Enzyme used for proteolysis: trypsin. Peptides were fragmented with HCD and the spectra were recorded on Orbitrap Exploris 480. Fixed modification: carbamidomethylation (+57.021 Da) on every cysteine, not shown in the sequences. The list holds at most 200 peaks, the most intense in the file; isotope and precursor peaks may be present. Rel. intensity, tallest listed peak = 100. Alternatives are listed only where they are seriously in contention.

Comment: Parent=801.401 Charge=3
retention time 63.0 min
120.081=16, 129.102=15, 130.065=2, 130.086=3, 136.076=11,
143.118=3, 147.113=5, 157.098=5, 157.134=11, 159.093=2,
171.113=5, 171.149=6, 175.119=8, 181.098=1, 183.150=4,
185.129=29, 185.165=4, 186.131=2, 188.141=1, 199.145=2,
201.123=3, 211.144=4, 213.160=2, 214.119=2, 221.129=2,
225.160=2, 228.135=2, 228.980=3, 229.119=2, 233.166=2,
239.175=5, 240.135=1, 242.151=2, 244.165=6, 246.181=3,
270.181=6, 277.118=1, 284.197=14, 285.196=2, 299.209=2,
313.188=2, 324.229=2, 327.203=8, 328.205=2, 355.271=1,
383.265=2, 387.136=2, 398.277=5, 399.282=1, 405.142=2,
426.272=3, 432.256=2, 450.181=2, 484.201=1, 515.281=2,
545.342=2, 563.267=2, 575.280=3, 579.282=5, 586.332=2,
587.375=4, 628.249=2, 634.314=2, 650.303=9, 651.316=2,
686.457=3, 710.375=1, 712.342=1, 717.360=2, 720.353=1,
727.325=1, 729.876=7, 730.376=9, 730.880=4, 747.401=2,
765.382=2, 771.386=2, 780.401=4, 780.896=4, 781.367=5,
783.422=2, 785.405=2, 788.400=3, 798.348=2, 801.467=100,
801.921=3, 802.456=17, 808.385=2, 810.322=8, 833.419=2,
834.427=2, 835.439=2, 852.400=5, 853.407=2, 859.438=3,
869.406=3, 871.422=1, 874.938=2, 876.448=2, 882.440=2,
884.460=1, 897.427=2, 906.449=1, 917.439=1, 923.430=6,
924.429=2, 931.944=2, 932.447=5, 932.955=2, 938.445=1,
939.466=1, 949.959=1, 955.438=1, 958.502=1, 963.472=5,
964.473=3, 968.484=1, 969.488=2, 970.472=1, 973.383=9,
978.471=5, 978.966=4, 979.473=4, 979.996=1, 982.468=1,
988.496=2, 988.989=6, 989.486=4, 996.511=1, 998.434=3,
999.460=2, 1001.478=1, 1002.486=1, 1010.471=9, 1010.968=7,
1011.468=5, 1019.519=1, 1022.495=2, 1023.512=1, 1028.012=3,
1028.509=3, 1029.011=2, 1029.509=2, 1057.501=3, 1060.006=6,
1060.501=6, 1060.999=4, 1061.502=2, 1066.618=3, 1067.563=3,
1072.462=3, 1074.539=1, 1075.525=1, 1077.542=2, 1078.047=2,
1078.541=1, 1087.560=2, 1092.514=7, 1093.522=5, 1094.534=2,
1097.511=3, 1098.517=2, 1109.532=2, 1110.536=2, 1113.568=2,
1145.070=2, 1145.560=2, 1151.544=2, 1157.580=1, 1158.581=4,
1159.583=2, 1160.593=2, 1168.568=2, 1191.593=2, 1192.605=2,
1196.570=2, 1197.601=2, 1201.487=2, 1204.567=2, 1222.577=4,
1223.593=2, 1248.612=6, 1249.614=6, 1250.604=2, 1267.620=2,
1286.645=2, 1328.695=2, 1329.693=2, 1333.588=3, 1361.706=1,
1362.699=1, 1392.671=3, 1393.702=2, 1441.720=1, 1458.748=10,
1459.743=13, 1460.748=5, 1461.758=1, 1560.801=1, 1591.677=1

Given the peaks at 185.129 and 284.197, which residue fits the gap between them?
The gap equals 99.068 and corresponds to valine (V), which has a residue mass of 99.068.

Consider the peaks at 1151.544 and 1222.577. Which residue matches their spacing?
Peak-to-peak difference 71.033; matches alanine (A), residue mass 71.037.

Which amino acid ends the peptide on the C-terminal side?
Lysine, written K.

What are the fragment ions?
y1-H2O = 129.102; y1-NH3 = 130.086; y1 = 147.113; a2 = 157.134; b2 = 185.129; b2 iso1 = 186.131; GIA internal = 242.151; y2 = 246.181; b3 = 284.197; a4 = 355.271; b4 = 383.265; AGM(+15.99)E internal = 405.142; y5-CH4SO = 515.281; y5 = 579.282; y7-CH4SO = 717.360; y15^2+ = 765.382; y7 = 781.367; y8-CH4SO = 788.400; y8 = 852.400; y8 iso1 = 853.407; y9-CH4SO = 859.438; y19-CH4SO^2+ = 906.449; y9 = 923.430; y9 iso1 = 924.429; y19^2+ = 938.445; y10-CH4SO = 958.502; y21-CH4SO^2+ = 978.471; y21-CH4SO^2+ iso1 = 978.966; y21-CH4SO^2+ iso2 = 979.473; y21-H2O^2+ = 1001.478; y21^2+ = 1010.471; y21^2+ iso1 = 1010.968; y21^2+ iso2 = 1011.468; y10 = 1022.495; y22^2+ = 1060.006; y22^2+ iso1 = 1060.501; y22^2+ iso2 = 1060.999; y22^2+ iso3 = 1061.502; y23-CH4SO^2+ = 1077.542; y23-CH4SO^2+ iso1 = 1078.047; y23-CH4SO^2+ iso2 = 1078.541; y23^2+ = 1109.532; y24^2+ = 1145.070; y11 = 1151.544; y12-CH4SO = 1158.581; y12-CH4SO iso1 = 1159.583; y12-CH4SO iso2 = 1160.593; y12-H2O = 1204.567; y12 = 1222.577; y14-CH4SO = 1328.695; y14-CH4SO iso1 = 1329.693; b15-H2O = 1362.699; y14 = 1392.671

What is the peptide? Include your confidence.
IAVVGSGTMGHGIAEVAAMAGM(+15.99)EVK [95%]
Another precursor seems to contribute: GVLGVIDGMTPLGVESESDIKER, 3+, precursor 801.08. Ions: b2 = 157.098; y1 = 175.119; b3 = 270.181; b4 = 327.203; b5 = 426.272; y3 = 432.256; y4 = 545.342; y6 = 747.401; y7 = 876.448; y8 = 963.472; y9 = 1092.514; y10 = 1191.593; y11 = 1248.612; y13 = 1458.748